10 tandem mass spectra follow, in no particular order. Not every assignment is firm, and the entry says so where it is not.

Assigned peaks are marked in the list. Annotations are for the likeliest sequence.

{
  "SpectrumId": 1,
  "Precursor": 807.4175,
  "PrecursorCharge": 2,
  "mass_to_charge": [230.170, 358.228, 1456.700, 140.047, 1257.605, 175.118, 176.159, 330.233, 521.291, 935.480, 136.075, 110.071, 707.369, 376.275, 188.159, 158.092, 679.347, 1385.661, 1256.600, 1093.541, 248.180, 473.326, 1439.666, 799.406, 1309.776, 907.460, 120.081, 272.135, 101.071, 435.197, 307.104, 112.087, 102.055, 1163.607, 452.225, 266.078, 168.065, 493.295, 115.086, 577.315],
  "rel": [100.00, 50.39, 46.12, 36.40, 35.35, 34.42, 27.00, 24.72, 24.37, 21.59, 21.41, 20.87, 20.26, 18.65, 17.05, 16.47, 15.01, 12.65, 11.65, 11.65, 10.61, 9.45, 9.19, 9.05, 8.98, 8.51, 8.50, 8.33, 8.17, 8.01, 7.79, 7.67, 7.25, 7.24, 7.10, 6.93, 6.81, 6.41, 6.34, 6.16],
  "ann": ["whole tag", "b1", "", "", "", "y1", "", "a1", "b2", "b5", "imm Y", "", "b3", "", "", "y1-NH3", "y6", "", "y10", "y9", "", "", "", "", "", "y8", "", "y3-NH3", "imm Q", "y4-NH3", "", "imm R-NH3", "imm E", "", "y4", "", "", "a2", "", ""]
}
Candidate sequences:
- (tmt)-QYWVEVQYGGR 95%
Taxon: Nematostella vectensis
Stretches of unproven order: V4-E5, V6-Q7, Y8-G10

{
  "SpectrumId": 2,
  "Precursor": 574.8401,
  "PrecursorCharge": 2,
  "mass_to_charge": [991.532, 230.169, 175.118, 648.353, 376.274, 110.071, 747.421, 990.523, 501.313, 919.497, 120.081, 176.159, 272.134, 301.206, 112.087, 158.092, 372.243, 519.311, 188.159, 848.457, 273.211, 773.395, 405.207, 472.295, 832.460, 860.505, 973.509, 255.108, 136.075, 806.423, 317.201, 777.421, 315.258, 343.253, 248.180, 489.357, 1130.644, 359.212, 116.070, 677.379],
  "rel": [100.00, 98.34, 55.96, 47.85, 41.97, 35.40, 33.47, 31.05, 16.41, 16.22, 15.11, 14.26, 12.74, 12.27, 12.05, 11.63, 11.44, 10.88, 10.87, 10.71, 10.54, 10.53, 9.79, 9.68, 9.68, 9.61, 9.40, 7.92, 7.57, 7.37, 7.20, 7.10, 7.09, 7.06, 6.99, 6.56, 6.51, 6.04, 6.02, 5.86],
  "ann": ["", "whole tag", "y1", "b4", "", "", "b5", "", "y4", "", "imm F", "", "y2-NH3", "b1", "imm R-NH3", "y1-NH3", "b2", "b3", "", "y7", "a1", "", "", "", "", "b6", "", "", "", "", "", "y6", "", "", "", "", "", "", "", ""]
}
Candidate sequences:
- (tmt)-AAFEVLNR 90%
Taxon: Nematostella vectensis
Stretches of unproven order: none

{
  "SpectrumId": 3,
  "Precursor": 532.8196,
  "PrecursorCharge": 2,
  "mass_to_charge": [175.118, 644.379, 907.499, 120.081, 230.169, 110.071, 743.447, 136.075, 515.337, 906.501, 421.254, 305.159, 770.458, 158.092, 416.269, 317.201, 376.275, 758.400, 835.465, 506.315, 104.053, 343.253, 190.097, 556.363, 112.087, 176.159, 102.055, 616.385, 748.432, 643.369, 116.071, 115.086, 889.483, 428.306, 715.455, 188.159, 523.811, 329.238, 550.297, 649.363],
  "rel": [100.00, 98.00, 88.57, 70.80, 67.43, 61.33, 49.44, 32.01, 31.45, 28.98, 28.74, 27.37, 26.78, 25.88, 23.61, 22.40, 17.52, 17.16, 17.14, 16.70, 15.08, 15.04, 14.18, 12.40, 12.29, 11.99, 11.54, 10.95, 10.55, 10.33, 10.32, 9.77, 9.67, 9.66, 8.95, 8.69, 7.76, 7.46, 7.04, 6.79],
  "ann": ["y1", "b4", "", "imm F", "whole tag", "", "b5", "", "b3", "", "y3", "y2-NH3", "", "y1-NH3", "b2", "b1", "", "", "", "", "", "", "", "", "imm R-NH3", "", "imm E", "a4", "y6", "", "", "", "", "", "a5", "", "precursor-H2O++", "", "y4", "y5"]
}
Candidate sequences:
- (tmt)-SVVEVFR 90%
Taxon: Nematostella vectensis
Stretches of unproven order: none

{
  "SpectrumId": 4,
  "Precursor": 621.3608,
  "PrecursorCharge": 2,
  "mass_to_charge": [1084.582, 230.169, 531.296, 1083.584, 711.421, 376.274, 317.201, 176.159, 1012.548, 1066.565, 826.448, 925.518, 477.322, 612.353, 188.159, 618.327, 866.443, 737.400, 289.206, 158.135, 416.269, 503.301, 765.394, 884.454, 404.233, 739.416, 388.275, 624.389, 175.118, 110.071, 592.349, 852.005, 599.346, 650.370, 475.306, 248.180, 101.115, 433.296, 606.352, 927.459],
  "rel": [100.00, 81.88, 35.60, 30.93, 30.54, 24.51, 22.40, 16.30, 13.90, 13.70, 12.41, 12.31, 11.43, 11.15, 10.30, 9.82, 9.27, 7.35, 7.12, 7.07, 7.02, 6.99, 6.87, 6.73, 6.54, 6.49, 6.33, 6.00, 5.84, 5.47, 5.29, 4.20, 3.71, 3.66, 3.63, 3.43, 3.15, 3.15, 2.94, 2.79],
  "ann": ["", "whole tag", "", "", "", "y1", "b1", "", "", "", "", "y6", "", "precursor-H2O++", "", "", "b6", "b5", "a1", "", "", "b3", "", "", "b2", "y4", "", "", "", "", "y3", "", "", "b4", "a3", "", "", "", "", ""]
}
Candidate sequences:
- (tmt)-SSVFSEK(tmt) 85%
Taxon: Nematostella vectensis
Stretches of unproven order: none

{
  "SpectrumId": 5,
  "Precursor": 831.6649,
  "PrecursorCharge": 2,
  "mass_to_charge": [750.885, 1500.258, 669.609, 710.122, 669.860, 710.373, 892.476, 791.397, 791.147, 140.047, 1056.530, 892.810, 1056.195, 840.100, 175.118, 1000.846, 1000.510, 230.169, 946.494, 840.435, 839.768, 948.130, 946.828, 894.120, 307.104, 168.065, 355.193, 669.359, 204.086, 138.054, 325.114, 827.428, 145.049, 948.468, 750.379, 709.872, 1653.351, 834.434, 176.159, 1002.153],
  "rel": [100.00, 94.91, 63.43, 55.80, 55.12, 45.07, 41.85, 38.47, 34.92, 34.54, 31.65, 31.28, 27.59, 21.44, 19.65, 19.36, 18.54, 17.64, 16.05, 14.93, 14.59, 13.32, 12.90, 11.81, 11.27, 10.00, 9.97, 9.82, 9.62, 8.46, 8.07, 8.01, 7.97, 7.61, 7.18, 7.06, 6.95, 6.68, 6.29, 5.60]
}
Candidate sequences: not identified

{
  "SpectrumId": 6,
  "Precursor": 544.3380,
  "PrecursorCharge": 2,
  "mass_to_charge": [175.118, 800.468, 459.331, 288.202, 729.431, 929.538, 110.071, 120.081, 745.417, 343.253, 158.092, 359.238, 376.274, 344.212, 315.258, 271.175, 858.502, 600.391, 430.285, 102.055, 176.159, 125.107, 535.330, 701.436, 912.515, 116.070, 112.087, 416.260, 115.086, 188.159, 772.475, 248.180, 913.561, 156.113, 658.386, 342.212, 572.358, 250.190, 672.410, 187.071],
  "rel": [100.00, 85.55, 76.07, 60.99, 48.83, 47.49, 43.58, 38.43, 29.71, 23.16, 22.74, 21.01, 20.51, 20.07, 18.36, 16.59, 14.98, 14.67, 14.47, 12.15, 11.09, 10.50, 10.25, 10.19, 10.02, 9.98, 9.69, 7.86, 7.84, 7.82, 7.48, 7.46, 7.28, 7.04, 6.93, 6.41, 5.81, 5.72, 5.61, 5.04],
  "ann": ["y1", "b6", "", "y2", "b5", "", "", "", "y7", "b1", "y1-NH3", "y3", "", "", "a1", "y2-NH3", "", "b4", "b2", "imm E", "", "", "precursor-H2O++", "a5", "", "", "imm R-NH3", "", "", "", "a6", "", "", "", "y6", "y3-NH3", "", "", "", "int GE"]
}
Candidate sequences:
- (tmt)-LSIGEAIR 85%
Taxon: Nematostella vectensis
Stretches of unproven order: I3-G4

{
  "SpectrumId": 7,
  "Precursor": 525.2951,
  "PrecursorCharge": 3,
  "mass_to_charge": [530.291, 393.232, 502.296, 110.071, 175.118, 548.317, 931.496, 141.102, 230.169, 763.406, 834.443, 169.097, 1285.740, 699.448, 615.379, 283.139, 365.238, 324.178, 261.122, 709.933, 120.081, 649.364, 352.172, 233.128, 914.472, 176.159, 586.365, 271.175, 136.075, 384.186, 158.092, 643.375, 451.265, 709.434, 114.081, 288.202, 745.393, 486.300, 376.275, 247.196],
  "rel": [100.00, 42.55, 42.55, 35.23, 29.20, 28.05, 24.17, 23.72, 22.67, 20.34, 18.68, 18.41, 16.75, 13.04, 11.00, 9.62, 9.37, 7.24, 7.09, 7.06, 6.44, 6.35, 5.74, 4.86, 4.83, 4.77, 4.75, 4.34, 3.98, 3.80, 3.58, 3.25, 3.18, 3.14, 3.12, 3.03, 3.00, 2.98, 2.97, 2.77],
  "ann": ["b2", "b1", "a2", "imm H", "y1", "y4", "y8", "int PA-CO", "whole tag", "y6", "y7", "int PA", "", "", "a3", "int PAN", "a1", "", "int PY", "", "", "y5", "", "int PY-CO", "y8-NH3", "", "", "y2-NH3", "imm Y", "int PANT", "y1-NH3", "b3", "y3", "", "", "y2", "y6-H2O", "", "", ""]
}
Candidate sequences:
- (tmt)-YHIPANTPYIR 99%
Taxon: Nematostella vectensis
Stretches of unproven order: none

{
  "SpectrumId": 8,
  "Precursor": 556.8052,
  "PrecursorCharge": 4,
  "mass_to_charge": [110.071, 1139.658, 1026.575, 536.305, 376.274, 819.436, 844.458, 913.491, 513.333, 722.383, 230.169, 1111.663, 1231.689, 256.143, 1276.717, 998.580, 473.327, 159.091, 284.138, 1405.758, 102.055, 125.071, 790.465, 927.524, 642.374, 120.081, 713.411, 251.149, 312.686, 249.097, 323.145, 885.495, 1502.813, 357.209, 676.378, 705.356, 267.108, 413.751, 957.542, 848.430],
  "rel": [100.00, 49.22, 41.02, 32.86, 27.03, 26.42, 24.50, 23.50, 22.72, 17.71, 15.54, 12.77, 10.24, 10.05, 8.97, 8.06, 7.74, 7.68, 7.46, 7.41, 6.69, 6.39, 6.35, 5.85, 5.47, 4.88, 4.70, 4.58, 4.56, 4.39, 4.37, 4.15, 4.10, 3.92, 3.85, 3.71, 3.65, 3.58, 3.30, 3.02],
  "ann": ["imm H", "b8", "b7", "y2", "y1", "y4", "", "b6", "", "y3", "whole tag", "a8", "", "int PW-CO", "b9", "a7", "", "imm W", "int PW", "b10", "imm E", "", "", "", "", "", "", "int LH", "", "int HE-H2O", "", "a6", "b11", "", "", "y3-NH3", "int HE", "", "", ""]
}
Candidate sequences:
- (tmt)-RPTAEELLHEPWC(cam)K(tmt) 90%
Taxon: Nematostella vectensis
Stretches of unproven order: R1-E6

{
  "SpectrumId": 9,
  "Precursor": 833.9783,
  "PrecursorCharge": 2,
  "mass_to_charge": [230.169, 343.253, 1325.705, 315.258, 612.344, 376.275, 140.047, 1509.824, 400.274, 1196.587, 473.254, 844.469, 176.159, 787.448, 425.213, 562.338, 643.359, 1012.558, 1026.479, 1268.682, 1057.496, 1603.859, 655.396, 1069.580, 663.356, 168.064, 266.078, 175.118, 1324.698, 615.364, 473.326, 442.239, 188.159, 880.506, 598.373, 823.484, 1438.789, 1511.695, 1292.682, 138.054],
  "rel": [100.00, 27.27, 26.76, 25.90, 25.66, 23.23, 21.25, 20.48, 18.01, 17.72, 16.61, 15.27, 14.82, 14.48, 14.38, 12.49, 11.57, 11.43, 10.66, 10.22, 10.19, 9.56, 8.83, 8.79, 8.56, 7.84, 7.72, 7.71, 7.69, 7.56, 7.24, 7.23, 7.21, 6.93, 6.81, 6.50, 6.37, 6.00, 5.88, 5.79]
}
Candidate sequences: no confident match

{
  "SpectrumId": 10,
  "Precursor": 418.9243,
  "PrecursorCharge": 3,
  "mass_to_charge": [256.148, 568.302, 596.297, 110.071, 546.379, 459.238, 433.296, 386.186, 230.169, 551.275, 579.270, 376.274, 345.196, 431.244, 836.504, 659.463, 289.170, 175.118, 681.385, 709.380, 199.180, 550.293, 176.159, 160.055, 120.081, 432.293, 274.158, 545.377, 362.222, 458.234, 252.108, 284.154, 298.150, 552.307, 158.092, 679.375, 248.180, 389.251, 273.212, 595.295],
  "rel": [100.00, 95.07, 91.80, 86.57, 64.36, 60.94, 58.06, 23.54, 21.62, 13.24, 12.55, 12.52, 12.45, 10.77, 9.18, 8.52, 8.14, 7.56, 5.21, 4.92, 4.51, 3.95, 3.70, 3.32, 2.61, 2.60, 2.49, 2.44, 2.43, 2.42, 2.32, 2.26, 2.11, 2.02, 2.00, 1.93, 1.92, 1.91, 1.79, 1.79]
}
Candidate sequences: unassigned

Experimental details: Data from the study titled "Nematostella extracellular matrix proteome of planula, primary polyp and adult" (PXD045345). Sampled organism(s): Nematostella vectensis. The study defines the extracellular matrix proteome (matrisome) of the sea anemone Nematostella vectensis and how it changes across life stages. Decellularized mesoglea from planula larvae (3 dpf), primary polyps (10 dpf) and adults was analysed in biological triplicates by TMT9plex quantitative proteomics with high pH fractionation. The digestion used trypsin. Data were collected on Q Exactive.